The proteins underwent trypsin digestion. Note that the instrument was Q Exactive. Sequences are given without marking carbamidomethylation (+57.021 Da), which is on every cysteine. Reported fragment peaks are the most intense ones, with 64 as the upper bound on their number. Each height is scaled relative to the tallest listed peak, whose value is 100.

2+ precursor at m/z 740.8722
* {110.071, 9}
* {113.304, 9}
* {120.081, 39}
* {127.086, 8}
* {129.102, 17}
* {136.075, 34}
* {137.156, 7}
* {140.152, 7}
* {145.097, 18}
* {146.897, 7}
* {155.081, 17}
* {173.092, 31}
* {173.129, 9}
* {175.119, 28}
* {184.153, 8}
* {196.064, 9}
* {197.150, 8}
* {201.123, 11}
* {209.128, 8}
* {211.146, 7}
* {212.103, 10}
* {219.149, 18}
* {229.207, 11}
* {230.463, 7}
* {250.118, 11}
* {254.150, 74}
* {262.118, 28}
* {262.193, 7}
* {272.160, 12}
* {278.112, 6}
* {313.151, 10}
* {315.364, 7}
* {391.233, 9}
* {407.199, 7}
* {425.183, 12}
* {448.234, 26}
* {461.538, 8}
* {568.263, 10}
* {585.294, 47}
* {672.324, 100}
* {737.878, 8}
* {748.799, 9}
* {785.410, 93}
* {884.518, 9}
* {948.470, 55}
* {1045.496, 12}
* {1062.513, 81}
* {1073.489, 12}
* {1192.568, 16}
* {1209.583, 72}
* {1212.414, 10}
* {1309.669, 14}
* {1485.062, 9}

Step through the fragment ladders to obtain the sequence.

Precursor neutral mass is 1479.730 Da (m/z 740.8722, charge state 2+).

In the y series, reading runs from the C-terminus and begins at water plus a proton (19.018):
y1 175.119: +156.101 = R
y3 448.234: +273.115 = maybe C(+57.02) + L/I, or S + W; order not shown
y4 585.294: +137.060 = H
y5 672.324: +87.030 = S
y6 785.410: +113.086 = L/I
y7 948.470: +163.060 = Y
y8 1062.513: +114.043 = N
y9 1209.583: +147.070 = F
Gap from the last y ion to MH+: 271.15 = a stretch that the mass alone does not identify

The b ladder begins at 1.007 (a proton) and is read from the N-terminus:
b2 173.092: +172.085 = maybe A + T; order not shown
b3 272.160: +99.068 = V

Partial sequence: <172.085>VFNYLSH<273.115>R. Leu and Ile weigh the same, so both are written L.

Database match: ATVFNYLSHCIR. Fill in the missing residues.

AT weighs 172.085, for the gap of 172.085.
C[+57.0215]I weighs 273.115, for the gap of 273.115.
Whole peptide: calculated 1479.729 Da, measured 1479.730.

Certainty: 99%
Explained peaks: y1 = 175.12 | y3 = 448.23 | y4 = 585.29 | y5 = 672.32 | y6 = 785.41 | y7 = 948.47 | y8 = 1062.51 | y9 = 1209.58 | b2 = 173.09 | b3 = 272.16 | y4-NH3 = 568.26 | y8-NH3 = 1045.50 | b2-H2O = 155.08 | b3-H2O = 254.15 | a2 = 145.10 | TV-CO internal = 173.13 | TV internal = 201.12 | NY-CO internal = 250.12 | FN internal = 262.12 | NY internal = 278.11 | FNY internal = 425.18 | imm. H = 110.07 | imm. F = 120.08 | imm. Y = 136.08